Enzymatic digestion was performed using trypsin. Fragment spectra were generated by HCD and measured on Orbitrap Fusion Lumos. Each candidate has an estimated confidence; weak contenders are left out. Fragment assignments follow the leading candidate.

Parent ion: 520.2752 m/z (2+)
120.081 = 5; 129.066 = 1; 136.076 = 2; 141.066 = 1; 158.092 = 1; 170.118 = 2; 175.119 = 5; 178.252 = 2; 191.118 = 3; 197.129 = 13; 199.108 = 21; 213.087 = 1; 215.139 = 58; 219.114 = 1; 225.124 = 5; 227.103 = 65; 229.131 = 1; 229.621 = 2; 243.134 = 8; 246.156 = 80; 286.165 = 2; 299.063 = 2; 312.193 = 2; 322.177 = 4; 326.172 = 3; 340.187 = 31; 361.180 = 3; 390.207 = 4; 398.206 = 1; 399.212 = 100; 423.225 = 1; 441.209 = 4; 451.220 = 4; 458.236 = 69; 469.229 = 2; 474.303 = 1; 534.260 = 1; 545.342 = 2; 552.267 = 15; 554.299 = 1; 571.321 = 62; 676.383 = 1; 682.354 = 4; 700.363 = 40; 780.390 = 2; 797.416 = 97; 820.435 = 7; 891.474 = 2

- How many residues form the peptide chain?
  Length: 9 residues.

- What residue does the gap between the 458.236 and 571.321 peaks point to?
  The step is 113.085; leucine or isoleucine (L/I) has residue mass 113.084 and matches it.

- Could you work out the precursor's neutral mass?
  Taking the proton mass 1.00728 off the m/z and then multiplying by 2 gives 1038.536 Da.

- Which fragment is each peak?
  y1-NH3 (158.092), y1 (175.119), internal-PE-CO (199.108), internal-PD (213.087), a2 (215.139), b2-H2O (225.124), internal-PE (227.103), y2-NH3 (229.131), y4 2+ (229.621), b2 (243.134), y2 (246.156), y5 2+ (286.165), a3 (312.193), b3-H2O (322.177), internal-LPD (326.172), b3 (340.187), y3 (361.180), y7-H2O 2+ (390.207), y7 2+ (399.212), y4-NH3 (441.209), b4-H2O (451.220), y4 (458.236), b4 (469.229), internal-PELPD (552.267), y5-NH3 (554.299), y5 (571.321), y6-H2O (682.354), y6 (700.363), y7-NH3 (780.390), y7 (797.416)

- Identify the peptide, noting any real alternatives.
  {"ELPELPDAR": "99%"}
Further peaks fit a co-eluting peptide: FAGSMAISVR (2+), giving b2 (219.114), y4 (474.303), y5 (545.342), y6 (676.383), y8 (820.435), y9 (891.474)